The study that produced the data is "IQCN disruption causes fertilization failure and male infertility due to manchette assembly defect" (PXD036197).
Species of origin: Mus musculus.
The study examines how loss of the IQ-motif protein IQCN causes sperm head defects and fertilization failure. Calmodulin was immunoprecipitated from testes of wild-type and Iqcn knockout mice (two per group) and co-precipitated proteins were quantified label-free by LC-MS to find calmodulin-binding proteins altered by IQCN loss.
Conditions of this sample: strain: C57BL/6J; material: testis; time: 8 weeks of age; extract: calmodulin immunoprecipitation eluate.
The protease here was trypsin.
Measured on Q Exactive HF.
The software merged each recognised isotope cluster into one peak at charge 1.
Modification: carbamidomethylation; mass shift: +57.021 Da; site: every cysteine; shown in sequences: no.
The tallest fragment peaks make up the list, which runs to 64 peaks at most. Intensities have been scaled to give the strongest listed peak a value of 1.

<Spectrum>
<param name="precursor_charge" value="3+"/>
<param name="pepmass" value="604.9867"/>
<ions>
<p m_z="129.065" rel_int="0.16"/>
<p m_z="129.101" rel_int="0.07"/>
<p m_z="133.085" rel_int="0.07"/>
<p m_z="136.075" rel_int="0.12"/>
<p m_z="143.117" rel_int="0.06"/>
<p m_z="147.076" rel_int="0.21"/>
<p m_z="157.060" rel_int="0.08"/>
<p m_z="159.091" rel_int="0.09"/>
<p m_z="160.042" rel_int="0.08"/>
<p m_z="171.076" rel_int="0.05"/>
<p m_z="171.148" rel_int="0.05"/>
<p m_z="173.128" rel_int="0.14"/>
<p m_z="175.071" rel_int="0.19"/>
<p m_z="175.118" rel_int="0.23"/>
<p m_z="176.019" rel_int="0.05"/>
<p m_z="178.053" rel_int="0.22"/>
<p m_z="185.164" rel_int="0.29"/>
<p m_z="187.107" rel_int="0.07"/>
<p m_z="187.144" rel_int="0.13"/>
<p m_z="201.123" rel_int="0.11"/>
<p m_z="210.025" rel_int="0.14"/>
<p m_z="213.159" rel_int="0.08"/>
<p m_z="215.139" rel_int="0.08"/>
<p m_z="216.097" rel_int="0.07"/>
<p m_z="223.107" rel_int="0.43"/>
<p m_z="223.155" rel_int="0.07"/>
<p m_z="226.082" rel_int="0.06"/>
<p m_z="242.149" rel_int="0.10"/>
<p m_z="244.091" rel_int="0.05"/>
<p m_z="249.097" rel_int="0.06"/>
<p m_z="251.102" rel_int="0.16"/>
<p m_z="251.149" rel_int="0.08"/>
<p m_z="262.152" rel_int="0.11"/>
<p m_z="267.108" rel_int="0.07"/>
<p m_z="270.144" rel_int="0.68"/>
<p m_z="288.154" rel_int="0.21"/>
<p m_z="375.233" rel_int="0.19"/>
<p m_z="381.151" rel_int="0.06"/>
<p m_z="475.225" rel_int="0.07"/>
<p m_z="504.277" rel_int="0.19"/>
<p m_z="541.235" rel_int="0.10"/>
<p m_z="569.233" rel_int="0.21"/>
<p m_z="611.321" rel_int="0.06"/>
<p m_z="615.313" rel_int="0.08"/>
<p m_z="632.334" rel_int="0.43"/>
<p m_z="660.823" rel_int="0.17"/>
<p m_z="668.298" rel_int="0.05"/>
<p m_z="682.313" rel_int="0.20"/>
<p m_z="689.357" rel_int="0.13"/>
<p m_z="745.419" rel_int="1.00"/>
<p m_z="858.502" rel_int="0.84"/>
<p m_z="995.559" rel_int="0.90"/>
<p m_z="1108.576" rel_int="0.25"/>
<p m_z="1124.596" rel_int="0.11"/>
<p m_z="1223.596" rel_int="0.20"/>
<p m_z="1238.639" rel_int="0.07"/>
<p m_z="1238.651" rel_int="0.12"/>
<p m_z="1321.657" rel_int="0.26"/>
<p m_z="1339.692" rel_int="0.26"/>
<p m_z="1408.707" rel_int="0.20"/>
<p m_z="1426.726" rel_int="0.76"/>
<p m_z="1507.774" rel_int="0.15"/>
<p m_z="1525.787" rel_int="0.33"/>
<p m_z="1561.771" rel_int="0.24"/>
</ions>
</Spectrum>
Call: SSLVSTNEHLLQELSR
Estimated confidence: 0.99
Alternatives: none in contention
Calculated monoisotopic mass: 1811.9377 Da
Precursor mass error: +0.3 ppm
Explained intensity: 68%
Bonds covered: 14 of 15
Source protein: Centrosomal protein of 72 kDa (Cep72, Q9D3R3)
Location: 592-607
Protein's organism: Mus musculus
Measured neutral mass: 1811.938 Da
Cleavage: one end was not made by the enzyme
Order taken from the database: none
Peak annotations: 745.419 = y6, 995.559 = y8, 858.502 = y7, 1426.726 = y12, 270.144 = b3-18, 632.334 = y5, 1525.787 = y13, 185.164 = internal LV-28, 1339.692 = y11, 175.118 = y1, 147.076 = a2, 288.154 = b3, 1408.707 = y12-18, 504.277 = y4, 175.071 = b2, 375.233 = y3, 1507.774 = y13-18, 173.128 = internal SL-28, 1238.651 = y10, 201.123 = internal SL, 1124.596 = y9, 262.152 = y2, 242.149 = internal LQ, 213.159 = internal LV, 615.313 = y5-17, 157.060 = b2-18, 251.149 = internal HL, 267.108 = internal EH, 216.097 = internal TN, 187.107 = internal VS, 223.155 = internal HL-28, 381.151 = internal NEH, 226.082 = internal NE-18, 249.097 = internal EH-18, 244.091 = internal NE